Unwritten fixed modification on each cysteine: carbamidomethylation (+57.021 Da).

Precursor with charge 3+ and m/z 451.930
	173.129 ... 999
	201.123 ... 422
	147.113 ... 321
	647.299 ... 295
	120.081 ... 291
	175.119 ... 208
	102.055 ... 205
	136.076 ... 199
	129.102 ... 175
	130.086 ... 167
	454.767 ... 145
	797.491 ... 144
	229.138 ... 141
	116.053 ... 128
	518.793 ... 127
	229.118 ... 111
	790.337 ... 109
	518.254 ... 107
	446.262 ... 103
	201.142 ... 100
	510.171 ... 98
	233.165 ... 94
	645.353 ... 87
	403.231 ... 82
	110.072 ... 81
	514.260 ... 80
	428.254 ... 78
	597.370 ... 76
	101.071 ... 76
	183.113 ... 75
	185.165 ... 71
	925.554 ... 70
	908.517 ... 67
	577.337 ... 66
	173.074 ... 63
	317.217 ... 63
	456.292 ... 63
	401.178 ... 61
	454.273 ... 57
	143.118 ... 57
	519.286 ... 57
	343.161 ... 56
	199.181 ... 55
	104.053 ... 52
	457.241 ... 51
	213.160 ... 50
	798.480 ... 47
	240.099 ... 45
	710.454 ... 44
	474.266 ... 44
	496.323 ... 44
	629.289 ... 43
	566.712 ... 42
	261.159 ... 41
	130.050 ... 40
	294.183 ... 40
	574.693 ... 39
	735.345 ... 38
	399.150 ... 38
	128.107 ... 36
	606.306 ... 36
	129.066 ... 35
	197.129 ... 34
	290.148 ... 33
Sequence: SIVEQSLTHLVK (0.99)
Mods: none
Chemical formula: C60H104N16O19
Calculated mass: 1352.7664 Da
Explained intensity: 52%
Bonds covered: 7 of 11
Organism: Homo sapiens
Residues the ladder does not order: S1-I2, V3-E4, H9-V11
Assigned peaks: a2 (173.129) | b2 (201.123) | y1 (147.113) | imm(E) (102.055) | y1-H2O (129.102) | y1-NH3 (130.086) | y8-NH3²⁺ (454.767) | y7 (797.491) | y9-H2O²⁺ (518.793) | VE internal (229.118) | imm(H) (110.072) | y5 (597.370) | imm(Q) (101.071) | b2-H2O (183.113) | IV-CO internal (185.165) | y8 (925.554) | y8-NH3 (908.517) | y10²⁺ (577.337) | y8-H2O²⁺ (454.273) | y9-NH3²⁺ (519.286) | IV internal (213.160) | y6 (710.454) | y4 (496.323)

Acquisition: Sample origin: Homo sapiens. Sample details: material: colorectal tissue, microdissected cells (FFPE); clinical group: cancer. Fragment ions were generated by HCD.